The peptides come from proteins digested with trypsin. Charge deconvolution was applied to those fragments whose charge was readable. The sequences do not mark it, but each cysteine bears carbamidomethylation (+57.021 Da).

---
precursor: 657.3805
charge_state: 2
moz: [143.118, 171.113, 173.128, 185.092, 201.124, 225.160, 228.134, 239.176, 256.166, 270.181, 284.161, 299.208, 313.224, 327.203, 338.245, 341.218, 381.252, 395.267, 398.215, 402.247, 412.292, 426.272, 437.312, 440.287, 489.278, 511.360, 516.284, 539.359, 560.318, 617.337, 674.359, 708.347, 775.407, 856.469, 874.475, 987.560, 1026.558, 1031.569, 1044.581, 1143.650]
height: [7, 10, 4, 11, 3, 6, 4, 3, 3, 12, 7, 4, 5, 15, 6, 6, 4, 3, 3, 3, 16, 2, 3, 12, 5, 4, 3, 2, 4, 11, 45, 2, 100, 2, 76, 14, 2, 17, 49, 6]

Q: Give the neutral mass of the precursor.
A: 1312.746 Da; that is (m/z − 1.00728) times 2.

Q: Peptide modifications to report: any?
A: Negative.

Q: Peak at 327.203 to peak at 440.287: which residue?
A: The separation is 113.084, consistent with leucine or isoleucine (L/I) at residue mass 113.084.

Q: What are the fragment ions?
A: 143.118 -> a2, 171.113 -> b2, 173.128 -> internal VT-CO, 201.124 -> internal VT, 228.134 -> internal GLG, 270.181 -> b3, 299.208 -> a4, 327.203 -> b4, 402.247 -> y4, 412.292 -> a5, 440.287 -> b5, 489.278 -> y5, 511.360 -> a6, 539.359 -> b6, 560.318 -> y6, 617.337 -> y7, 674.359 -> y8, 775.407 -> y9, 856.469 -> y10-H2O, 874.475 -> y10, 987.560 -> y11, 1044.581 -> y12, 1143.650 -> y13

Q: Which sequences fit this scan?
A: GLVGLVTGGASGLGR - confident, 99%

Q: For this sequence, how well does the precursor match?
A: Calculated m/z: 657.3804; error: +0.1 ppm.

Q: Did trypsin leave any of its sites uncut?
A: No, none.

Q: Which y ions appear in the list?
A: y4, y5, y6, y7, y8, y9, y10, y11, y12 and y13.

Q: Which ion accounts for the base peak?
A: m/z 775.407 is assigned as y9, that is, the last 9 residues (TGGASGLGR), charge 1+.